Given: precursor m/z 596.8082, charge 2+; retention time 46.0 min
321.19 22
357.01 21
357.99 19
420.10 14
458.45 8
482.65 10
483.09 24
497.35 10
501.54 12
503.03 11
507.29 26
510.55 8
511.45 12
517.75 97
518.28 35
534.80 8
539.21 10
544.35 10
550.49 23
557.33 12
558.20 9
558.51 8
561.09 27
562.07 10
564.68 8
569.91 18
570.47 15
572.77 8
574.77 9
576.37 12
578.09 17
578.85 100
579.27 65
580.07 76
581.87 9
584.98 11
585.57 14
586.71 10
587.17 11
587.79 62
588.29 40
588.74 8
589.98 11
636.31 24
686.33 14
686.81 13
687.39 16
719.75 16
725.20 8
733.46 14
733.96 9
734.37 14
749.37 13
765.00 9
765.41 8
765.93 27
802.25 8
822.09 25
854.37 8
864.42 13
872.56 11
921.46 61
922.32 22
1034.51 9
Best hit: SALGDLESVSSK [99%]
Modified residues: none | Theoretical neutral mass: 1191.5983 Da | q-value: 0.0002
Peak assignments:
321.19,y3
420.10,y4
507.29,y5
517.75,y10++
539.21,b6-H2O
557.33,b6
587.79,prec-H2O++
636.31,y6
686.33,b7
749.37,y7
854.37,b9-H2O
864.42,y8
872.56,b9
921.46,y9
922.32,y9 iso1
1034.51,y10

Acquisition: The sample was prepared from Arabidopsis thaliana. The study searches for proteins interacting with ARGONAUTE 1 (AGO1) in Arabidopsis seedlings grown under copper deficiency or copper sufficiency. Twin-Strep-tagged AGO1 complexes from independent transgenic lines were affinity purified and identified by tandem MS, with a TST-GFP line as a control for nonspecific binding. The sample: strain: Col-0; material: seedlings; time: 12 days growth; extract: Strep-Tactin affinity purification of TST-AGO1 complexes. The sample was digested using trypsin. Recorded with CID fragmentation (instrument: Orbitrap Fusion). MS2 resolution: low (0.5 m/z tolerance).